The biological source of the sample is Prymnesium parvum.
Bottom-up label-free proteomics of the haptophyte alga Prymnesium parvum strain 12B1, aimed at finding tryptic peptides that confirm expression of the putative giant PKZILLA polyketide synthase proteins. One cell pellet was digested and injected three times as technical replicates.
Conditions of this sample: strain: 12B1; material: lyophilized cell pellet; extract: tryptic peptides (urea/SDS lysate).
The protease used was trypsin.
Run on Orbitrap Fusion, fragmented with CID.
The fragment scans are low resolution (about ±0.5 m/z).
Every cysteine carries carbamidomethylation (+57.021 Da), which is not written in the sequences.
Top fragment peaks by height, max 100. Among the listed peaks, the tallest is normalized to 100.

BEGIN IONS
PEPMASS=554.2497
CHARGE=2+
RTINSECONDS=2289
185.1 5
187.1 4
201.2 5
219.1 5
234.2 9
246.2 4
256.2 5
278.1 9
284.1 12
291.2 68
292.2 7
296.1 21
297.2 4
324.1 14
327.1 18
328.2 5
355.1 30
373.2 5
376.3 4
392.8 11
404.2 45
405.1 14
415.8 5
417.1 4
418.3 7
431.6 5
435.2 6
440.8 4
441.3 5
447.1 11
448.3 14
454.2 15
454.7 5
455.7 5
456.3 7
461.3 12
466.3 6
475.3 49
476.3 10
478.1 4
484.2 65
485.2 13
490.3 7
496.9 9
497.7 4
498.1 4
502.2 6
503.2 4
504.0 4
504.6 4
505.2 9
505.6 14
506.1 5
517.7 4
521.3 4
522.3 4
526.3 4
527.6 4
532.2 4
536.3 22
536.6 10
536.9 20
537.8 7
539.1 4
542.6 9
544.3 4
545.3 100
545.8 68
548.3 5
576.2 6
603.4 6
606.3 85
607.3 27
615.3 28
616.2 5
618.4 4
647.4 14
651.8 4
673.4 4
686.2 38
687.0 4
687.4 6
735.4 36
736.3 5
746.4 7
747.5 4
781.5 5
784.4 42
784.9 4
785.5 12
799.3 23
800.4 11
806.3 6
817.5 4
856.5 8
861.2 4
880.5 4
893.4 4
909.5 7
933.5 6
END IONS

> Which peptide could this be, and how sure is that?
EGDAEMALGSK (0.99)

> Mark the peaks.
[(234.2, "y2+"), (291.2, "y3+"), (404.2, "y4+"), (475.3, "y5+"), (606.3, "y6+"), (735.4, "y7+"), (461.3, "y9++"), (187.1, "b2+"), (373.2, "b4+"), (502.2, "b5+"), (284.1, "b3-H2O+"), (355.1, "b4-H2O+"), (484.2, "b5-H2O+"), (615.3, "b6-H2O+"), (686.2, "b7-H2O+"), (799.3, "b8-H2O+"), (545.3, "p-H2O++"), (405.1, "y4+ iso1"), (476.3, "y5+ iso1"), (485.2, "b5-H2O+ iso1"), (607.3, "y6+ iso1"), (616.2, "b6-H2O+ iso1"), (736.3, "y7+ iso1"), (800.4, "b8-H2O+ iso1")]

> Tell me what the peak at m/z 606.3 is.
m/z 606.3 is due to y6+, that is, the last 6 residues (MALGSK), charge 1+.

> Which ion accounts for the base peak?
Assignment for m/z 545.3: p-H2O++, i.e. the whole peptide after loss of water.

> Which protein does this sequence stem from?
Gamma-soluble NSF attachment protein (AB1Y20_018208, A0AB34JQ90), residues 8 to 18.